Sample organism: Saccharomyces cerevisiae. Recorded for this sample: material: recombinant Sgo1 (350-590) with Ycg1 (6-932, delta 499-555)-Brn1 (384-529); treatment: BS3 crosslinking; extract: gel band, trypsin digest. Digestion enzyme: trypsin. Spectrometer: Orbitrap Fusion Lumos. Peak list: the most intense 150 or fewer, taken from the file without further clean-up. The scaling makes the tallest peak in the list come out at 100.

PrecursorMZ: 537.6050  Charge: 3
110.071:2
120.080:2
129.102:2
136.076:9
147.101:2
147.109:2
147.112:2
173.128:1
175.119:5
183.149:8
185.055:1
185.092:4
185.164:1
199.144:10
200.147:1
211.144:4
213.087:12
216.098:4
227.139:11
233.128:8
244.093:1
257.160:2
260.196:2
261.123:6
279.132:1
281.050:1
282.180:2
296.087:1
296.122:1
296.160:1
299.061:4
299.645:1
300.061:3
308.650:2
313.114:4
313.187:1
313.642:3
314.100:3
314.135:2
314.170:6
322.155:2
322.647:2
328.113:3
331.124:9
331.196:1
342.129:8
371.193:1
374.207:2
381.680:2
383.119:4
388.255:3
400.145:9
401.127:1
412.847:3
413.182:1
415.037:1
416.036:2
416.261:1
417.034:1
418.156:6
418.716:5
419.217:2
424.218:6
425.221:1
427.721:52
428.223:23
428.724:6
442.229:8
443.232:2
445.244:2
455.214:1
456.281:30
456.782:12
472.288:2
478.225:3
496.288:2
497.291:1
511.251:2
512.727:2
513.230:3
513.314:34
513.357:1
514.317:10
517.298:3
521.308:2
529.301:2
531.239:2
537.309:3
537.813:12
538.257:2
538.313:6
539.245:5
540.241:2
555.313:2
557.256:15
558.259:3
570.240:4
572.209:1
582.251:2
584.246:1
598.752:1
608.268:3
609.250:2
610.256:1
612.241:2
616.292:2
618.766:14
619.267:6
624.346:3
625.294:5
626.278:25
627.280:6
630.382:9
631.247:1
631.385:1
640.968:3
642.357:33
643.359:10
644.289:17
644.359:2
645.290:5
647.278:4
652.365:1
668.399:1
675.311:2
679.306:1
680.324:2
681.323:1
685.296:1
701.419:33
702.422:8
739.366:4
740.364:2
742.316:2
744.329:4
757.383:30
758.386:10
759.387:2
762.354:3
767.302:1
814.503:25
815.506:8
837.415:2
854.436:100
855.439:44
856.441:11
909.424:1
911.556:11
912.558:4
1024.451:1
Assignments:
y1 +R 175.12
y3 +QL 416.26
y4 +P 513.31
y4++ 257.16
y5 +E 642.36
y7++ +PD 427.72
b2 +(+26)-SL 227.14
b3 +S 314.17
b4 +Q 442.23
b5 +D 557.26
b6 +S 644.29
y4-NH3 496.29
y5-H2O 624.35
y7-H2O++ 418.72
b3-H2O 296.16
b4-H2O 424.22
b5-H2O 539.25
b6-H2O 626.28
b7-H2O 739.37
a2 199.14
a6 616.29
int(IP-CO) 183.15
int(PD-CO) 185.09
int(IP) 211.14
int(PD) 213.09
int(SQ) 216.10
int(QD) 244.09
int(SQD-H2O) 313.11
int(SQD) 331.12
int(PDE) 342.13
int(SQDS) 418.16
int(IPDE) 455.21
int(PDEPQL) 680.32
a2 M+1 200.15
y7-H2O++ M+1 419.22
b4-H2O M+1 425.22
y7++ M+1 428.22
y7++ M+2 428.72
b4 M+1 443.23
y4 M+1 514.32
b5 M+1 558.26
b6-H2O M+1 627.28
y5 M+1 643.36
y5 M+2 644.36
b6 M+1 645.29
int(PDEPQL) M+1 681.32
b7-H2O M+1 740.36
Possible peptides: {"(+26)-SLSQDSIPDEPQLR": "90%"}
Modifications: an acetaldehyde adduct on the N-terminus
Calculated mass: 1609.7948 Da
Bond coverage: 10 of 13
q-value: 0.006
Protein match: Shugoshin (SGO1, Q08490)
Location: 421-434
Neutral mass: 1609.793 Da
Order not fixed by the main ion series: S1-L2, P8-D9, Q12-L13